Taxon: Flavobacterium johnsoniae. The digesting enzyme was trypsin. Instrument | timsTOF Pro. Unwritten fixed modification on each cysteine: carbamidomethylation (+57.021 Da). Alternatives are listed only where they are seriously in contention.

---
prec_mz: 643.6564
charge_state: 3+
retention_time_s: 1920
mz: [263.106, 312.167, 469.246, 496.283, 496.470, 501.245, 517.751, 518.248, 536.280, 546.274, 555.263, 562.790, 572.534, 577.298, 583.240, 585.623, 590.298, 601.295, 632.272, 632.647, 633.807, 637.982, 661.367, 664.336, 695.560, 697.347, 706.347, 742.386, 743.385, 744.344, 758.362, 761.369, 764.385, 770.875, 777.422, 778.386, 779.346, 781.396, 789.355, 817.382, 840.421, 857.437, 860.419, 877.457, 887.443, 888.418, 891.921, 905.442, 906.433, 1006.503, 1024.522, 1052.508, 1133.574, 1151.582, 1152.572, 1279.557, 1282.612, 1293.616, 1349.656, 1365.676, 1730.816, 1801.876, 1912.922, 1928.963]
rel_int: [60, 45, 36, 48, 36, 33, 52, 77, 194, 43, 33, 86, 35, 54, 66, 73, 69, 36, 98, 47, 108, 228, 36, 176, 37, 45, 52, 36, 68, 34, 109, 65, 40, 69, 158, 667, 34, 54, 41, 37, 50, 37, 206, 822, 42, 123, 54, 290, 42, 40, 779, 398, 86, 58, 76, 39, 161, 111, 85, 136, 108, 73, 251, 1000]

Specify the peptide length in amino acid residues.
It contains 16 residues.

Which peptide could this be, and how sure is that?
KADKAEDFFVNQFQNK (99%)

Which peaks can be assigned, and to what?
496.283 -> b5-H2O, 517.751 -> b9-H2O++, 518.248 -> b9-NH3++, 536.280 -> y4, 637.982 -> p-NH3+++, 664.336 -> y5, 697.347 -> b12++, 758.362 -> b7, 761.369 -> y6-NH3, 770.875 -> b13++, 778.386 -> y6, 860.419 -> y7-NH3, 877.457 -> y7, 887.443 -> b8-H2O, 888.418 -> b8-NH3, 891.921 -> b15++, 905.442 -> b8, 1024.522 -> y8, 1052.508 -> b9, 1133.574 -> b10-H2O, 1151.582 -> b10, 1928.963 -> p

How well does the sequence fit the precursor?
The error is +2.4 ppm, given a calculated m/z of 643.6549.

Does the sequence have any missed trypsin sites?
No cut occurred after K1 and K4, so the count is 2.

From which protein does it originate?
Tyrosine--tRNA ligase (Fjoh_3386, A5FEG7), residues 303 to 318.

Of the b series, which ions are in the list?
b7, b8, b9, b10, b12, b13 and b15.